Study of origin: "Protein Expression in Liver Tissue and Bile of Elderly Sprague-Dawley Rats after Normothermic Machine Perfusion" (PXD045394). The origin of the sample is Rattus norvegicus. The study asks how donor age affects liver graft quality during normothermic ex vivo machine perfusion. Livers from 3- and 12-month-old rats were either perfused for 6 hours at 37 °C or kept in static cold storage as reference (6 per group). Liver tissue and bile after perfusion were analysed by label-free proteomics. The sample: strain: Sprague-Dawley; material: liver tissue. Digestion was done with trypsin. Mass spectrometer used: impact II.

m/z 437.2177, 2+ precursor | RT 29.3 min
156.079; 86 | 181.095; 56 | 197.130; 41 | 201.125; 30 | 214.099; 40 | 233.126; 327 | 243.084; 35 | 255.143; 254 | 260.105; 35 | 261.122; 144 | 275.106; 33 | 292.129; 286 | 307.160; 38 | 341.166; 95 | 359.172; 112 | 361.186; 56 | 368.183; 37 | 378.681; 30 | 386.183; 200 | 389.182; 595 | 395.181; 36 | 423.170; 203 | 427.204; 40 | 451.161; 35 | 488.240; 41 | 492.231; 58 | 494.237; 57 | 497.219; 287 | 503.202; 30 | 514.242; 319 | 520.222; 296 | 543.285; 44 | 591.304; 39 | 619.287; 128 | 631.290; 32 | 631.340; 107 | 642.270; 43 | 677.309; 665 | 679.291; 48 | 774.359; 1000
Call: VPYQMVH (99%)
PTMs: none
Monoisotopic mass: 872.4215 Da
Precursor error: -0.7 ppm
Intensity explained: 82%
Bond coverage: 6 of 6
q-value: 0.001
Protein: Cytochrome c oxidase subunit 5B, mitochondrial (Cox5b, P12075)
Residues: 123-129
Protein's organism: Rattus norvegicus
Precursor neutral mass: 872.421 Da
Peak assignments:
156.079; 86 y1+ | 181.095; 56 unknown | 197.130; 41 b2+ | 201.125; 30 unknown | 214.099; 40 unknown | 233.126; 327 internal-PY-CO | 243.084; 35 unknown | 255.143; 254 y2+ | 260.105; 35 internal-QM | 261.122; 144 internal-PY | 275.106; 33 unknown | 292.129; 286 internal-YQ | 307.160; 38 unknown | 341.166; 95 unknown | 359.172; 112 internal-QMV | 361.186; 56 unknown | 368.183; 37 unknown | 378.681; 30 unknown | 386.183; 200 y3+ | 389.182; 595 internal-PYQ | 395.181; 36 unknown | 423.170; 203 internal-YQM | 427.204; 40 unknown | 451.161; 35 unknown | 488.240; 41 unknown | 492.231; 58 unknown | 494.237; 57 unknown | 497.219; 287 y4-NH3+ | 503.202; 30 unknown | 514.242; 319 y4+ | 520.222; 296 internal-PYQM | 543.285; 44 unknown | 591.304; 39 unknown | 619.287; 128 b5+ | 631.290; 32 unknown | 631.340; 107 unknown | 642.270; 43 unknown | 677.309; 665 y5+ | 679.291; 48 unknown | 774.359; 1000 y6+